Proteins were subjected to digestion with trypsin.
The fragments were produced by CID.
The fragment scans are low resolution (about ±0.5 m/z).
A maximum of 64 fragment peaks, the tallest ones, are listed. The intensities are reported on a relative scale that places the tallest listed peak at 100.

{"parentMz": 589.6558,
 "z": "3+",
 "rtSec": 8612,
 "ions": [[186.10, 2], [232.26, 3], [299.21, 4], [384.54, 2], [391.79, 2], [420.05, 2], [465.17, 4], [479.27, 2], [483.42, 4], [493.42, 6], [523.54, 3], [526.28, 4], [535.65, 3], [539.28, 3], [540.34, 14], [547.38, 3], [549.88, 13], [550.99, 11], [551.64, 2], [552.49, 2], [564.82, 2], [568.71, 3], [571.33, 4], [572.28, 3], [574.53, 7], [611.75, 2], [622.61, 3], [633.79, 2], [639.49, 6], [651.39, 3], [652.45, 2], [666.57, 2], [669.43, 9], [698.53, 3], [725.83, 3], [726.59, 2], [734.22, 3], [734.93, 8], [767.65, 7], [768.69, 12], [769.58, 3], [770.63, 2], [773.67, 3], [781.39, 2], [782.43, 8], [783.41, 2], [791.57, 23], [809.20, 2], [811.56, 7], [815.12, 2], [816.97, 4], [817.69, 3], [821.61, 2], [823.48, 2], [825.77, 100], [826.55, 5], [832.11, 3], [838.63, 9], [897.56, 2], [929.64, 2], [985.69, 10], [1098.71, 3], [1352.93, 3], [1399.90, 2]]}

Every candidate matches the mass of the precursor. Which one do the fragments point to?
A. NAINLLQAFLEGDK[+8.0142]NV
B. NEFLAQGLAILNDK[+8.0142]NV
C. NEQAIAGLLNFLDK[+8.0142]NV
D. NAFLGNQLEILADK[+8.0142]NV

Answer: A (NAINLLQAFLEGDK[+8.0142]NV).

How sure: 0.99
Annotated peaks: b15++ (825.77); y14++ (791.57); y5 (540.34); b10++ (549.88); b14++ (768.69); b9 (985.69); y6 (669.43); b8 (838.63); y13++ (734.93); y7 (782.43); b7 (767.65); b6 (639.49); b9++ (493.42); b3 (299.21); y4 (483.42); b5 (526.28); y6-H2O (651.39); b10 (1098.71); y2 (232.26); y7++ (391.79); y8 (929.64); b8++ (420.05); b2 (186.10); b13 (1399.90); y7 isotope (783.41)